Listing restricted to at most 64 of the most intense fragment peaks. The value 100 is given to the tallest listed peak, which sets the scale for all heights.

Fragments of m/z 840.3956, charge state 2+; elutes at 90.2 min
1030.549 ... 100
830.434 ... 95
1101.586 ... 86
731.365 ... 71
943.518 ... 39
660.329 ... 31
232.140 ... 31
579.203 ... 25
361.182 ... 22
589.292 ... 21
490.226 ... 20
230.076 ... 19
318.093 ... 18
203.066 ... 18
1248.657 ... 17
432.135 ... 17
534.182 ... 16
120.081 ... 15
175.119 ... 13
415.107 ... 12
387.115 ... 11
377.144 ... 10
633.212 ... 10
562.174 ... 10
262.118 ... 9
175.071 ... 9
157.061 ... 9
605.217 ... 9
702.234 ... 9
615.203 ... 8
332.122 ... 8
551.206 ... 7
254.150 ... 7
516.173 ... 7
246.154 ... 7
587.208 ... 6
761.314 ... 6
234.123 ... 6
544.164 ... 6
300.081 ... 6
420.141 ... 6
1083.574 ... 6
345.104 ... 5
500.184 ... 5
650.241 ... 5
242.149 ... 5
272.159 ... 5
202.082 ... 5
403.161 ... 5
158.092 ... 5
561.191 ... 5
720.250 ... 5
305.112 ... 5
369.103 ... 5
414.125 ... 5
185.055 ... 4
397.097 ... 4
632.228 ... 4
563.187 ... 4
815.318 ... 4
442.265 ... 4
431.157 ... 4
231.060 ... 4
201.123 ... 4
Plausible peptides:
* SDDNFASIVAAVEEGR (prob. 0.99)
Mods: none | Molecular formula: C70H110N20O28 | Calculated monoisotopic mass: 1678.7798 Da | Explained intensity: 84% | Bonds covered: 14 of 15 | Protein: Sarcoplasmic/endoplasmic reticulum calcium ATPase 3 (ATP2A3, Q93084) | Protein's organism: Homo sapiens | Observed mass: 1678.777 Da
Labelled peaks:
- F immonium, 120.081
- y1-NH3, 158.092
- a2, 175.071
- y1, 175.119
- b2-H2O, 185.055
- internal SI, 201.123
- internal DN-CO, 202.082
- b2, 203.066
- internal DN, 230.076
- internal DD, 231.060
- y2, 232.140
- internal NF-CO, 234.123
- internal VAA, 242.149
- internal ASI-H2O, 254.150
- internal NF, 262.118
- internal ASI, 272.159
- b3-H2O, 300.081
- b3, 318.093
- internal DDN, 345.104
- y3, 361.182
- internal DNF, 377.144
- b4-H2O, 414.125
- b4-NH3, 415.107
- b4, 432.135
- y4, 490.226
- a5, 551.206
- b5-H2O, 561.191
- b5-NH3, 562.174
- b5, 579.203
- y5, 589.292
- b6-H2O, 632.228
- b6-NH3, 633.212
- b6, 650.241
- y6, 660.329
- b7-NH3, 720.250
- y7, 731.365
- y8, 830.434
- y9, 943.518
- y10, 1030.549
- y11-H2O, 1083.574
- y11, 1101.586
- y12, 1248.657

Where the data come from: The sample originates from Homo sapiens. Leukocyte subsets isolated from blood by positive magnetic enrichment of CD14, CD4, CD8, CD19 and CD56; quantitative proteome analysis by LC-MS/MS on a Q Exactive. Sample conditions: clinical group: rheumatoid arthritis; material: CD8+ T cells; treatment: tocilizumab; time: 4 months; method: LC-MS/MS Q Exactive. Tandem mass spectra were obtained by HCD.